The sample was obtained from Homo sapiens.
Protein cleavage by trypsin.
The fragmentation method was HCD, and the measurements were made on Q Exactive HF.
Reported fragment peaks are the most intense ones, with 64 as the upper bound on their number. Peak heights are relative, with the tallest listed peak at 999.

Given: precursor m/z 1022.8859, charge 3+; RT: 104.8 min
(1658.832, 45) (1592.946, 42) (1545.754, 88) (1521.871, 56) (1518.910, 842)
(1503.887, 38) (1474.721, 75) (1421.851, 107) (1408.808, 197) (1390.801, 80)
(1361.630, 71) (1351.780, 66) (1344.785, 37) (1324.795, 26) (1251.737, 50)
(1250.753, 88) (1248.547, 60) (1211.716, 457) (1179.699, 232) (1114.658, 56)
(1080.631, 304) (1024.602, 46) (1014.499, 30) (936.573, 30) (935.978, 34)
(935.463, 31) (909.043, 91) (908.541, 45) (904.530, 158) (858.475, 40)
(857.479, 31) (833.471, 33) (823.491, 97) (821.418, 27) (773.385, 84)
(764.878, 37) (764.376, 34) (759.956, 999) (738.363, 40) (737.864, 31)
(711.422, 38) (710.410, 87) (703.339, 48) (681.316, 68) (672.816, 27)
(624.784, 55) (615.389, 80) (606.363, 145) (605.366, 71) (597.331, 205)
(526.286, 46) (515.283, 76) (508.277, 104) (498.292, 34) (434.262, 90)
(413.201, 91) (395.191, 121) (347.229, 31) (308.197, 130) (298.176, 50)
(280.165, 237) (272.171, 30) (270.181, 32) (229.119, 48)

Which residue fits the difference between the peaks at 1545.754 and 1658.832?
A residue mass of 113.084, that of leucine or isoleucine (L/I), matches the observed gap of 113.078.

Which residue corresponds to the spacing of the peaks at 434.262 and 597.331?
They sit 163.069 apart, and that matches tyrosine (Y) (residue mass 163.063).

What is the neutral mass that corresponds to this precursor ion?
Using (m/z − 1.00728) × 3, the mass is 3065.636 Da.

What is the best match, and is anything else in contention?
KSEAVGMSNQTDLLALGTAVGSILLYSTVK - secure

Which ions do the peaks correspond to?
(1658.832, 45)[b16+] (1592.946, 42)[y16+] (1545.754, 88)[b15+] (1521.871, 56)[y15+] (1518.910, 842)[unassigned]
(1503.887, 38)[y15-H2O+] (1474.721, 75)[b14+] (1421.851, 107)[unassigned] (1408.808, 197)[y14+] (1390.801, 80)[y14-H2O+]
(1361.630, 71)[b13+] (1351.780, 66)[y13+] (1344.785, 37)[unassigned] (1324.795, 26)[unassigned] (1251.737, 50)[unassigned]
(1250.753, 88)[y12+] (1248.547, 60)[b12+] (1211.716, 457)[unassigned] (1179.699, 232)[y11+] (1114.658, 56)[unassigned]
(1080.631, 304)[y10+] (1024.602, 46)[unassigned] (1014.499, 30)[unassigned] (936.573, 30)[y8+] (935.978, 34)[b19-NH3++]
(935.463, 31)[b19-H2O++] (909.043, 91)[unassigned] (908.541, 45)[unassigned] (904.530, 158)[unassigned] (858.475, 40)[unassigned]
(857.479, 31)[unassigned] (833.471, 33)[unassigned] (823.491, 97)[y7+] (821.418, 27)[b16-NH3++] (773.385, 84)[b15++]
(764.878, 37)[b15-NH3++] (764.376, 34)[b15-H2O++] (759.956, 999)[unassigned] (738.363, 40)[b14++ 13C] (737.864, 31)[b14++]
(711.422, 38)[unassigned] (710.410, 87)[y6+] (703.339, 48)[b7+] (681.316, 68)[b13++] (672.816, 27)[b13-NH3++]
(624.784, 55)[b12++] (615.389, 80)[unassigned] (606.363, 145)[unassigned] (605.366, 71)[unassigned] (597.331, 205)[y5+]
(526.286, 46)[unassigned] (515.283, 76)[b5+] (508.277, 104)[unassigned] (498.292, 34)[unassigned] (434.262, 90)[y4+]
(413.201, 91)[unassigned] (395.191, 121)[unassigned] (347.229, 31)[y3+] (308.197, 130)[unassigned] (298.176, 50)[unassigned]
(280.165, 237)[unassigned] (272.171, 30)[unassigned] (270.181, 32)[unassigned] (229.119, 48)[unassigned]

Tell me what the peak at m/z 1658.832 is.
m/z 1658.832 is labelled b16+, which refers to the first 16 residues (KSEAVGMSNQTDLLAL), charge 1+.

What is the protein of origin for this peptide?
WD repeat-containing protein 43 (WDR43, Q15061), residues 84 to 113.